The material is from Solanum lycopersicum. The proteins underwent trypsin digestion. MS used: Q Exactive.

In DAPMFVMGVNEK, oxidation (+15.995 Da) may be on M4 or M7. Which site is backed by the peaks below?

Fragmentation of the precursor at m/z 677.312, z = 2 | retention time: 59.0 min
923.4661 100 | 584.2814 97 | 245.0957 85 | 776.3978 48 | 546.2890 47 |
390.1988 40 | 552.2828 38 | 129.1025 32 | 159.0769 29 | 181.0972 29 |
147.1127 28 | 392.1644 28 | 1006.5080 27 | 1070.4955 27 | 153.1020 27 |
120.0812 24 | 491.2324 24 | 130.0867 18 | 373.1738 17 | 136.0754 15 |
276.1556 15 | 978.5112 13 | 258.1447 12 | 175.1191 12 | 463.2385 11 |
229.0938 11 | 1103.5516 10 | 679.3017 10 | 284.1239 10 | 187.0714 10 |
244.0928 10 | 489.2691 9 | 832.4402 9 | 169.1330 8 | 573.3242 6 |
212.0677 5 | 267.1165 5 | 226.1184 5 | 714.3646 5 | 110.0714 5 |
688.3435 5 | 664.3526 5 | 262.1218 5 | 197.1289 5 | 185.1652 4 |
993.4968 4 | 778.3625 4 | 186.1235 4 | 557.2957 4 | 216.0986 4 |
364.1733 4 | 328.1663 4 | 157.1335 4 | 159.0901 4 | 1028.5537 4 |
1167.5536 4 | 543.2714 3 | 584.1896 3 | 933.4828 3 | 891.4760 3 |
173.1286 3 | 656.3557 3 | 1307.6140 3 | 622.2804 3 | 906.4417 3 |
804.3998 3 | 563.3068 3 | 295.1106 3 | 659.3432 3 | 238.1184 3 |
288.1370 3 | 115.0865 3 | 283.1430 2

It is M4, and not M7, that fits y7 at 776.3978 and y8 at 923.4661. It is on M4, making the peptide DAPM(+15.99)FVMGVNEK.

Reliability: 99%
Fragment assignments: 120.08: immonium F; 129.10: y1-H2O; 130.09: y1-NH3; 147.11: y1; 159.08: a2; 187.07: b2; 216.10: internal-NE-CO; 244.09: internal-NE; 245.10: internal-PM(+15.99); 258.14: y2-H2O; 267.12: internal-M(+15.99)F-CO; 276.16: y2; 284.12: b3; 288.14: internal-VMG; 295.11: internal-M(+15.99)F; 373.17: y3-NH3; 390.20: y3; 392.16: internal-PM(+15.99)F; 489.27: y4; 491.23: internal-PM(+15.99)FV; 546.29: y5; 552.28: y10-CH4SO²⁺; 584.28: y10²⁺; 776.40: y7; 906.44: y8-NH3; 923.47: y8; 1006.51: y9-CH4SO; 1070.50: y9; 1103.55: y10-CH4SO; 1167.55: y10